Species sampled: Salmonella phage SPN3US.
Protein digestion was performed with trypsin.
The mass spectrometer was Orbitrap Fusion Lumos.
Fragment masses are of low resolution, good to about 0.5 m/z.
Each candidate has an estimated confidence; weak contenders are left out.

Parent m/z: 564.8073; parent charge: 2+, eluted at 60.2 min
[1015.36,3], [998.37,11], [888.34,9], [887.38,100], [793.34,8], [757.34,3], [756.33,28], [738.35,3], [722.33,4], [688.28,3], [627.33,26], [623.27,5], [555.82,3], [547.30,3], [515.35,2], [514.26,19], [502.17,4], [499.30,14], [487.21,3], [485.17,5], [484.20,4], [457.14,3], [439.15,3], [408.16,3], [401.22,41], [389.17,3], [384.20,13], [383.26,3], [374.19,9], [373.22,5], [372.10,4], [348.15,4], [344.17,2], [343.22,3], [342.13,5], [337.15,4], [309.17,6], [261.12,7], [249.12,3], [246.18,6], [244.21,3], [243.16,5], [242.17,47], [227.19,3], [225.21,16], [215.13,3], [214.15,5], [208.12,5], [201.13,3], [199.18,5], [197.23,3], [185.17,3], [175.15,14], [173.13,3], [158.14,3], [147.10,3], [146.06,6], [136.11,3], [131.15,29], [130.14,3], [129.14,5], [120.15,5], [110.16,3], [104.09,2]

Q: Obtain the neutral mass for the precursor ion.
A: Mass (neutral) 1127.600 Da, computed as (m/z − 1.00728) × 2.

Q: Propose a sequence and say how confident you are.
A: LQMELIPER - high

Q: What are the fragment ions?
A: y7 = 887.38, b2 = 242.17, y3 = 401.22, y6 = 756.33, y5 = 627.33, y4 = 514.26, b2-NH3 = 225.21, y1 = 175.15, y8-H2O++ = 499.30, y3-NH3 = 384.20, y7 isotope = 888.34, b3 = 373.22, b4-NH3 = 485.17, a2 = 214.15, b4 = 502.17, b4-H2O = 484.20, precursor-H2O++ = 555.82, y6 isotope = 757.34, y6-H2O = 738.35, y1-NH3 = 158.14, y3-H2O = 383.26, immonium M = 104.09, y4 isotope = 515.35